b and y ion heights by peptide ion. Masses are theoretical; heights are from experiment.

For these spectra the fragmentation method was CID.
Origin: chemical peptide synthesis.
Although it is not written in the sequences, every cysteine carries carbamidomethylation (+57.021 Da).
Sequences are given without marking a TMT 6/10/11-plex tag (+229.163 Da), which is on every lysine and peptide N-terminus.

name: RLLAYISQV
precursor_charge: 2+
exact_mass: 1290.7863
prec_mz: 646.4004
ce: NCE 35
moz: [246.145,333.177,342.242,386.271,423.774,480.316,499.355,523.832,587.861,609.324,612.439,683.477,846.540,959.624,1046.656,1174.715]
height: [20,40,30,30,80,180,50,210,999,20,70,60,150,230,110,20]
assignment: ["y2","y3","b4++","b1","b5++","b6++","b2","b7++","b8++","y5","b3","b4","b5","b6","b7","b8"]

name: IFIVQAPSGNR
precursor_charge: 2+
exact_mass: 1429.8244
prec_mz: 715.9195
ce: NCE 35
moz: [343.254,346.183,433.215,471.262,490.323,530.268,544.796,601.305,603.407,702.475,729.364,828.432,830.534,901.571,941.516,998.624,1085.656,1088.585,1142.677,1256.720]
height: [430,20,30,10,470,340,10,999,539,340,230,539,480,470,410,10,20,989,20,60]
assignment: ["b1","y3","y4","y9++","b2","y5","y10++","y6","b3","b4","y7","y8","b5","b6","y9","b7","b8","y10","b9","b10"]

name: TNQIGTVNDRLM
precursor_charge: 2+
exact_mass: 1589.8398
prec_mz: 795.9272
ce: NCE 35
moz: [263.142,331.218,419.243,445.261,509.771,534.270,573.319,630.822,648.313,664.860,686.403,721.402,743.425,747.382,844.473,848.429,905.451,943.541,1018.535,1057.584,1146.594,1172.611,1260.636,1328.712]
height: [20,100,889,160,10,60,649,80,160,989,609,340,240,140,330,110,759,310,300,150,130,999,250,10]
assignment: ["y2","b1","y3","b2","y9++","y4","b3","y11++","y5","b10++","b4","b11++","b5","y6","b6","y7","y8","b7","y9","b8","y10","b9","y11","b10"]

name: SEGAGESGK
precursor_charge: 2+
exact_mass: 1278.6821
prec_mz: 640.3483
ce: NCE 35
moz: [317.202,353.700,376.276,417.730,433.297,446.245,482.251,503.266,520.329,574.303,631.325,649.372,706.393,760.367,777.430,834.452,847.399,904.421,963.494]
height: [156,32,117,123,136,402,19,149,551,305,999,58,350,409,130,649,117,84,162]
assignment: ["b1","y5++","y1","y7++","y2","b2","y8++","b3","y3","b4","b5","y4","y5","b6","y6","y7","b7","b8","y8"]

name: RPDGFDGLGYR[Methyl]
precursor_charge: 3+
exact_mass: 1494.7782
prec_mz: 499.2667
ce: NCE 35
moz: [189.135,193.639,299.679,328.190,352.198,386.271,401.724,409.219,421.214,449.725,459.238,483.324,487.748,522.303,544.290,555.764,572.801,579.325,598.351,654.333,655.372,694.352,841.420,898.442,1144.595]
height: [60,10,999,40,20,30,40,130,20,20,559,200,90,30,50,10,160,390,40,140,30,70,30,280,10]
assignment: ["y1","b1++","b3++","b4++","y2","b1","b5++","y3","y7++","y8++","b6++","b2","b7++","y4","b8++","y10++","b9++","y5","b3","b10++","b4","y6","y7","y8","b9"]

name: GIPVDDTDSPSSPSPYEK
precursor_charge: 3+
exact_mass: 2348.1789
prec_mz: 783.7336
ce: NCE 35
moz: [287.192,376.276,383.221,400.276,426.737,475.263,505.318,518.779,562.295,596.397,610.822,654.338,668.382,711.424,762.375,765.434,819.888,826.451,852.466,877.402,926.936,927.498,949.519,975.463,1036.551,1042.525,1123.583,1129.557,1220.636,1226.610,1313.642,1400.674,1584.759]
height: [20,130,240,210,30,480,180,210,30,100,999,170,110,60,170,440,20,50,80,40,10,60,919,20,90,130,40,639,60,10,70,150,30]
assignment: ["b1","y1","y4++","b2","y5++","y6++","y2","y7++","y8++","b4","y9++","y10++","y3","b5","y12++","y4","y13++","b6","y5","y14++","y15++","b7","y6","y16++","y7","b8","y8","b9","y9","b10","b11","b12","b14"]

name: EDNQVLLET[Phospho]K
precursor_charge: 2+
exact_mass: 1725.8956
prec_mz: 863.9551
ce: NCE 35
moz: [376.276,474.240,588.283,799.416,815.410,928.494,1041.578,1170.620,1253.670]
height: [20,20,10,30,999,10,10,10,30]
assignment: ["y1","b2","b3","y4","b5","b6","b7","b8","y8"]

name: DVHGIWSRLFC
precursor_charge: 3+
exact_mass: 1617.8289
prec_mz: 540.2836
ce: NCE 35
moz: [179.048,291.166,319.677,326.117,345.197,376.219,434.710,444.266,469.258,581.324,588.293,590.825,595.302,638.346,647.367,682.334,720.901,751.430,868.413,981.497,1038.519]
height: [100,280,859,60,340,390,50,170,20,130,20,60,160,509,270,370,999,120,749,30,140]
assignment: ["y1","b3++","b4++","y2","b1","b5++","y6++","b2","b6++","b3","y9++","b8++","y4","b4","b9++","y5","b10++","b5","y6","y7","y8"]

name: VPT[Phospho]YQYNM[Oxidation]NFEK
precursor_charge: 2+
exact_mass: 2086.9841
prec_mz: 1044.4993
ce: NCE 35
moz: [329.239,376.276,505.318,607.305,652.387,659.819,741.350,766.430,770.369,831.857,880.384,898.427,913.465,1027.508,1061.491,1175.534,1190.571,1318.630,1322.569,1481.693,1662.707,1712.723,1759.760]
height: [270,140,40,40,40,10,20,50,30,310,160,999,40,400,30,20,120,110,10,250,330,20,150]
assignment: ["b1","y1","y2","b3","y3","y8++","y9++","y4","b4","y10++","y11++","b5","y5","y6","b6","b7","y7","y8","b8","y9","y10","b11","y11"]

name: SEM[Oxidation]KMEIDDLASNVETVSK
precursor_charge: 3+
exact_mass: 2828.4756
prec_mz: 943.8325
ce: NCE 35
moz: [376.276,446.245,463.308,562.376,605.814,662.356,663.424,719.870,777.383,792.466,833.925,869.444,891.535,912.960,969.981,1005.578,1019.516,1084.037,1092.610,1119.109,1134.561,1163.647,1184.095,1192.626,1227.611,1276.731,1391.758,1438.732,1506.785]
height: [192,38,423,154,154,115,346,538,999,692,461,653,269,423,500,269,615,423,346,38,192,230,307,77,115,269,192,38,38]
assignment: ["y1","b2","y2","y3","b6++","b7++","y4","b8++","b9++","y5","b10++","b11++","y6","b12++","b13++","y7","b14++","b15++","y8","y16++","b16++","y9","b17++","y17++","b18++","y10","y11","b8","y12"]